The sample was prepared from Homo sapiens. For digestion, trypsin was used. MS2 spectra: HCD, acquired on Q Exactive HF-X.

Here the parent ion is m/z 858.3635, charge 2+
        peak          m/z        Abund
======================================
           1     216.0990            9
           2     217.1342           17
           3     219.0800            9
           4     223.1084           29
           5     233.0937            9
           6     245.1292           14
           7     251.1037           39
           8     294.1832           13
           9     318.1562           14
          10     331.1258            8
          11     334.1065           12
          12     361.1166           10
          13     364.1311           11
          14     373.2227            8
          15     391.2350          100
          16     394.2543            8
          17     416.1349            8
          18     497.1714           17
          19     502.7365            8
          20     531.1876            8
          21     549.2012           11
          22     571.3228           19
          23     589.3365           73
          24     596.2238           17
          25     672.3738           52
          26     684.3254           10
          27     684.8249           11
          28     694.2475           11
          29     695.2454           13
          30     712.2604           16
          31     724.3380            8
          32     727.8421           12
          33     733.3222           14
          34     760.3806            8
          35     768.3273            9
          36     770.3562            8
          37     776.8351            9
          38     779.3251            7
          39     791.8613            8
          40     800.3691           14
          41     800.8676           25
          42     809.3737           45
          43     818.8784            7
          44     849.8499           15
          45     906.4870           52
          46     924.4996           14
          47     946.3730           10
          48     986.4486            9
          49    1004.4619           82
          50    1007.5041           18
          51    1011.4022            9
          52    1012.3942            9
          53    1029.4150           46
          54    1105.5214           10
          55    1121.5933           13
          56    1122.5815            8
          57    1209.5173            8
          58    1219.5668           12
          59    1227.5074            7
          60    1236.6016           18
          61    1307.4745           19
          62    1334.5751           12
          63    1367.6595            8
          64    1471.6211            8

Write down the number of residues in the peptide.
Residues: 14.

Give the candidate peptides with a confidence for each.
YSMDNTPHT(+79.97)PTPFK, probability 98%

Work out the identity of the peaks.
y2 = 294.1832, y3 = 391.2350, y5 = 589.3365, y6 = 770.3562, y8 = 1004.4619, y8++ = 502.7365, y9 = 1105.5214, y10 = 1219.5668, y11 = 1334.5751, y12++ = 733.3222, y13++ = 776.8351, b2 = 251.1037, b4 = 497.1714, b6 = 712.2604, b8 = 946.3730, y3-H2O = 373.2227, y5-H2O = 571.3228, y6-H3PO4 = 672.3738, y8-H3PO4 = 906.4870, y8-H2O = 986.4486, y10-H3PO4 = 1121.5933, y11-H3PO4 = 1236.6016, y12-H3PO4 = 1367.6595, y12-H3PO4++ = 684.3254, y13-H3PO4++ = 727.8421, y13-NH3++ = 768.3273, b2-H2O = 233.0937, b3-H2O = 364.1311, b6-H2O = 694.2475, b6-NH3 = 695.2454, b9-H3PO4 = 1029.4150, b11-H3PO4 = 1227.5074, b11-H2O = 1307.4745, b13-H3PO4 = 1471.6211, a2 = 223.1084, precursor-H3PO4++ = 809.3737, precursor-NH3++ = 849.8499, NT internal = 216.0990, PF-CO internal = 217.1342, SM internal = 219.0800, PF internal = 245.1292, DNT internal = 331.1258, SMD internal = 334.1065, MDN internal = 361.1166, PHT(+79.97) internal = 416.1349, y12-H3PO4++ isotope = 684.8249

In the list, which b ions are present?
b2, b4, b6 and b8.

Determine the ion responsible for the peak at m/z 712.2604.
m/z 712.2604 is due to b6, that is, the first 6 residues (YSMDNT), charge 1+.